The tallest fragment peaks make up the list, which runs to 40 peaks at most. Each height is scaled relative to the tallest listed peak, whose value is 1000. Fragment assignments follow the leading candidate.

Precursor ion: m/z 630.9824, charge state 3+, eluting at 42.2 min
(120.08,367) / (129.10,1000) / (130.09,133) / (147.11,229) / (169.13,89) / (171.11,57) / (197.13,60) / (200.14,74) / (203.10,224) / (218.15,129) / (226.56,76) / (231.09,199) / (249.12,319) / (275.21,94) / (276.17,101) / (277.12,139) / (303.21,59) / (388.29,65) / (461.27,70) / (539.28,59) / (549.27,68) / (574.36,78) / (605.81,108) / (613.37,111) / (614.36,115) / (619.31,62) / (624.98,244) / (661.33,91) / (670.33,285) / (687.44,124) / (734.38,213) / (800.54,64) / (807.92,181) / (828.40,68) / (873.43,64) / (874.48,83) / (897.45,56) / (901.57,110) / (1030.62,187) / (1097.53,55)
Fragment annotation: 147.11 = y(1) | 218.15 = y(2) | 897.45 = y(7) | 1097.53 = y(9) | 549.27 = y(9)^2+ | 605.81 = y(10)^2+ | 670.33 = y(11)^2+ | 734.38 = y(12)^2+ | 807.92 = y(13)^2+ | 277.12 = b(2) | 129.10 = y(1)-H2O | 130.09 = y(1)-NH3 | 200.14 = y(2)-H2O | 661.33 = y(11)-H2O^2+ | 828.40 = b(13)-H2O^2+ | 249.12 = a(2) | 624.98 = p-H2O^3+ | 276.17 = internal-FK | 120.08 = immonium F
Shortlist:
1) EFFKELAEQEREHAK	99%
Modified residues: none
Calculated mass: 1889.9272 Da
Precursor error: -1.0 ppm
Matched intensity: 65%
Bonds covered: 8 of 14
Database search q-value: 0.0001
Protein: Rubrerythrin diiron-binding domain-containing protein (Ferpe_1144, H9UCK2)

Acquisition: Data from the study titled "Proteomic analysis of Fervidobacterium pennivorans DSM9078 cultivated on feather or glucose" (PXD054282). The sample material stems from Fervidobacterium pennivorans DSM 9078. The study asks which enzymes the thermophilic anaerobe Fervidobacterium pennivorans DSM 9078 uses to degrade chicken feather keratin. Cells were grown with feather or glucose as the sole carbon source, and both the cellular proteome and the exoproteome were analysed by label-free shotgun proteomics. Experimental condition: strain: DSM 9078; genome: CP003260. Proteins were subjected to digestion with trypsin. Spectra from Orbitrap Exploris 480.